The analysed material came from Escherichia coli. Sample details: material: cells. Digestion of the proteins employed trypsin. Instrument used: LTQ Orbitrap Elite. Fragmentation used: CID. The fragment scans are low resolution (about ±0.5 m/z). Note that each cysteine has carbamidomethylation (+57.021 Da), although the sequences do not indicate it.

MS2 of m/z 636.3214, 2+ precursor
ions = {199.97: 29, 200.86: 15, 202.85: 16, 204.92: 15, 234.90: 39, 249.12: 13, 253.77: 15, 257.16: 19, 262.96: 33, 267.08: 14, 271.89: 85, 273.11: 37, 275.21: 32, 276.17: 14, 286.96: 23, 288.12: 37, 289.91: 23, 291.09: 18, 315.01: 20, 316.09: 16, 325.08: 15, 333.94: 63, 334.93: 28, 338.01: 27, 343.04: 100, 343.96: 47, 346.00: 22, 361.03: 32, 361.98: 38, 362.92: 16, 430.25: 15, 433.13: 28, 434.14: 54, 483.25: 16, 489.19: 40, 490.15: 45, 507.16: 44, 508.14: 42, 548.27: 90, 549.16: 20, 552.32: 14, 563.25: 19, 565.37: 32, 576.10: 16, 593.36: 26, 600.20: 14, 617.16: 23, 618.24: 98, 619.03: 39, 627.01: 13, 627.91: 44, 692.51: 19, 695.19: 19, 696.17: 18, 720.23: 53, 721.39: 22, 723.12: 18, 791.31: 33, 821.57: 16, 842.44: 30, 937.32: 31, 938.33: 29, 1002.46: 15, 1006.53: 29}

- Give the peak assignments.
  489.19 -> y4; 576.10 -> y5 +S; 720.23 -> y7 +GS; 361.03 -> y7^2; 791.31 -> y8 +A; 262.96 -> b2 +DF; 333.94 -> b3 +A; 563.25 -> b11^2; 234.90 -> a2; 721.39 -> y7+i

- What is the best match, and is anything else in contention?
  1. DFAFAGSSVKDK | high, 98%

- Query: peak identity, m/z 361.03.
  The ion observed at m/z 361.03 is y7^2. It represents the last 7 residues (GSSVKDK), charge 2+.

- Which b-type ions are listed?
  b2, b3 and b11.

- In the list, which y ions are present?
  y4, y5, y7 and y8.

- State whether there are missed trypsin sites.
  1, on the C-terminal side of K10.